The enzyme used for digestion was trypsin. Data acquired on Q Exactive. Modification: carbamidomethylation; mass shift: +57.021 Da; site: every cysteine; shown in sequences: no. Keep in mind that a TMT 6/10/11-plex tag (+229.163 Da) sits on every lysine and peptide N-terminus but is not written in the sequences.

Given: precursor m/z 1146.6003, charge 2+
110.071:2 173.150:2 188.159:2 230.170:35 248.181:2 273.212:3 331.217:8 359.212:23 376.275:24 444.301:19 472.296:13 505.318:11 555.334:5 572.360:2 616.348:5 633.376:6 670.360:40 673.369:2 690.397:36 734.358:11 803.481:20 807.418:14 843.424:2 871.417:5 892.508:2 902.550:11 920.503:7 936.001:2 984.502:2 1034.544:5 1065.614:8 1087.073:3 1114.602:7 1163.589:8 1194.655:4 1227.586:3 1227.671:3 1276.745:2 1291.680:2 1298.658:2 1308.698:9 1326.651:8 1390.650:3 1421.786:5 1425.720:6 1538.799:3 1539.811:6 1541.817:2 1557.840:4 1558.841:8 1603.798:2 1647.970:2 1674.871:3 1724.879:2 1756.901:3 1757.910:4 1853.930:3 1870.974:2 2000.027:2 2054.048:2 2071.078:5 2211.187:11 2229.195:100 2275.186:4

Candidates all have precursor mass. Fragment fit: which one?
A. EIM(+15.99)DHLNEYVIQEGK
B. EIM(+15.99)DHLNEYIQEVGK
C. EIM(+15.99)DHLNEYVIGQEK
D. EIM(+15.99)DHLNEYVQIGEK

Final answer: C, EIM(+15.99)DHLNEYVIGQEK.

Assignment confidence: 99%
Fragment matches: 110.07 is imm H, 230.17 is whole tag, 331.22 is a1, 359.21 is b1, 376.28 is y1, 444.30 is a2, 472.30 is b2, 505.32 is y2, 555.33 is b3-CH4SO, 616.35 is y3-NH3, 633.38 is y3, 670.36 is b4-CH4SO, 673.37 is y4-NH3, 690.40 is y4, 734.36 is b4, 803.48 is y5, 807.42 is b5-CH4SO, 843.42 is a5, 871.42 is b5, 902.55 is y6, 920.50 is b6-CH4SO, 984.50 is b6, 1034.54 is b7-CH4SO, 1065.61 is y7, 1114.60 is precursor-CH4SO^2, 1163.59 is b8-CH4SO, 1194.66 is y8, 1227.59 is b8, 1291.68 is y9-NH3, 1308.70 is y9, 1326.65 is b9-CH4SO, 1390.65 is b9, 1421.79 is y10, 1425.72 is b10-CH4SO, 1538.80 is b11-CH4SO, 1541.82 is y11-NH3, 1558.84 is y11, 1756.90 is y13-CH4SO, 1757.91 is y13-CH4SO 13C